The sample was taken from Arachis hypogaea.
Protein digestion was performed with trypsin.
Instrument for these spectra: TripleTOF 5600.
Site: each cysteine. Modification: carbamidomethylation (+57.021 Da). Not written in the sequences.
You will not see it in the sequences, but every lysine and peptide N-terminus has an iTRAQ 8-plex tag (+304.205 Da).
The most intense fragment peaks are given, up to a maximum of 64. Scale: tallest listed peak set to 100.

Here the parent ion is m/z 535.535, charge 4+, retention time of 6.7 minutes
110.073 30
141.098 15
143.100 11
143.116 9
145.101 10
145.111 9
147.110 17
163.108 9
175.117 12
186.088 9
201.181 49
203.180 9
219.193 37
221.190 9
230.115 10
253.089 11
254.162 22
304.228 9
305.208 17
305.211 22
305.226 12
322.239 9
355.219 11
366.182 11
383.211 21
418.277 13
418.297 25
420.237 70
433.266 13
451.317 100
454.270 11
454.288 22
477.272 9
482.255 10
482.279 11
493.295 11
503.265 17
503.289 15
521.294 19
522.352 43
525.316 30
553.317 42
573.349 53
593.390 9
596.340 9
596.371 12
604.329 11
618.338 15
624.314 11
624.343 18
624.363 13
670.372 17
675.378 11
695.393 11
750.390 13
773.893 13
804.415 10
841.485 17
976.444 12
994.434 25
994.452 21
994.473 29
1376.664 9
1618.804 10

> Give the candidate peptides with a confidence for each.
DTTQEDPREVAAAK (high, 99%)

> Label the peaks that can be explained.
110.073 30 unassigned
141.098 15 unassigned
143.100 11 unassigned
143.116 9 unassigned
145.101 10 unassigned
145.111 9 unassigned
147.110 17 unassigned
163.108 9 unassigned
175.117 12 unassigned
186.088 9 unassigned
201.181 49 unassigned
203.180 9 unassigned
219.193 37 unassigned
221.190 9 unassigned
230.115 10 unassigned
253.089 11 unassigned
254.162 22 unassigned
304.228 9 unassigned
305.208 17 unassigned
305.211 22 intact tag
305.226 12 unassigned
322.239 9 unassigned
355.219 11 unassigned
366.182 11 unassigned
383.211 21 unassigned
418.277 13 unassigned
418.297 25 unassigned
420.237 70 b1+
433.266 13 unassigned
451.317 100 y1+
454.270 11 unassigned
454.288 22 unassigned
477.272 9 unassigned
482.255 10 unassigned
482.279 11 unassigned
493.295 11 a2+
503.265 17 unassigned
503.289 15 unassigned
521.294 19 b2+
522.352 43 y2+
525.316 30 unassigned
553.317 42 unassigned
573.349 53 y8++
593.390 9 y3+
596.340 9 unassigned
596.371 12 unassigned
604.329 11 b3-H2O+
618.338 15 unassigned
624.314 11 b8++
624.343 18 int. PREVAA
624.363 13 unassigned
670.372 17 unassigned
675.378 11 unassigned
695.393 11 y10++
750.390 13 b4+
773.893 13 b11++
804.415 10 unassigned
841.485 17 unassigned
976.444 12 b6-H2O+
994.434 25 unassigned
994.452 21 unassigned
994.473 29 b6+
1376.664 9 b9+
1618.804 10 unassigned

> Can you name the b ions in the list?
b1, b2, b4, b6, b8, b9 and b11.